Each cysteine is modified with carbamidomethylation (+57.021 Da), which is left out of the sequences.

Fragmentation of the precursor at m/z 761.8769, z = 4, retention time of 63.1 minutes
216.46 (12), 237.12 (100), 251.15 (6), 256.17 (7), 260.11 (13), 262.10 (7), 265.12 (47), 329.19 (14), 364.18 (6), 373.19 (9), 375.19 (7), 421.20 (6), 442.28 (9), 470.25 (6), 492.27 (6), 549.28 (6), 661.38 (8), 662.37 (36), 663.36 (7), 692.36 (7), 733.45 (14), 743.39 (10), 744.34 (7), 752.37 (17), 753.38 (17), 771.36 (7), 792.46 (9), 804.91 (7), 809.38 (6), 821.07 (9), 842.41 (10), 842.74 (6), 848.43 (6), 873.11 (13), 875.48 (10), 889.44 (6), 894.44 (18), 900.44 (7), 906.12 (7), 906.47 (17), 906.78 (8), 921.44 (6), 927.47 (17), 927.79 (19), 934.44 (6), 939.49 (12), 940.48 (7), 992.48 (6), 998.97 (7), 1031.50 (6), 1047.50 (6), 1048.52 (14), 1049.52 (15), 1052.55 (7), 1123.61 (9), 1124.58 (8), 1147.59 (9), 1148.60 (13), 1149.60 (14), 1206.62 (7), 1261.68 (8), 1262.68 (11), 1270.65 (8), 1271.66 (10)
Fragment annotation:
a2	237.12
int(VGV)	256.17
b2	265.12
y3	329.19
b3	364.18
b4	421.20
y4	442.28
y8^2+	470.25
y6-NH3	661.38
y12^2+	692.36
y7	792.46
y14^2+	804.91
y22^3+	809.38
y23^3+	842.41
y15^2+	848.43
y8-CH4SO	875.48
y25^3+	894.44
b25^3+	906.12
y26^3+	927.47
y8	939.49
y18^2+	998.97
b10-NH3	1031.50
b10	1048.52
b10 iso1	1049.52
y9	1052.55
y10	1123.61
y11	1270.65
y11 iso1	1271.66
Best hit: TYVGVVDGEKEGDSPQLM(ox)AIM(ox)NHVLGPR
Confidence: 0.99
Modified residues: oxidation on M18 and oxidation on M21 | Molecular formula: C130H210N36O44S2 | Theoretical neutral mass: 3043.4743 Da | Error: +1.4 ppm | Cleavages seen: 16 of 27 | Source protein: Villin-1 (Vil1, Q62468) | Residues: 206-233 | Taxon: Mus musculus | Precursor neutral mass: 3043.478 Da | Residues whose order the peaks leave open: T1-Y2, D7-K10, E11-D13, P15-Q16, N22-V24, G26-R28

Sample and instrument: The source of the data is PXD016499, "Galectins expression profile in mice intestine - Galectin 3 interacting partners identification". This one is from Mus musculus. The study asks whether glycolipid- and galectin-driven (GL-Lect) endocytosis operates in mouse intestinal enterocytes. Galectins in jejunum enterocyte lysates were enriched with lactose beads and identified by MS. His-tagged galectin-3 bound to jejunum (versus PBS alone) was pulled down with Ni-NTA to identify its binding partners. Recorded for this sample: strain: C57BL/6; material: jejunum enterocytes. Digestion: trypsin. Note that fragmentation was by HCD.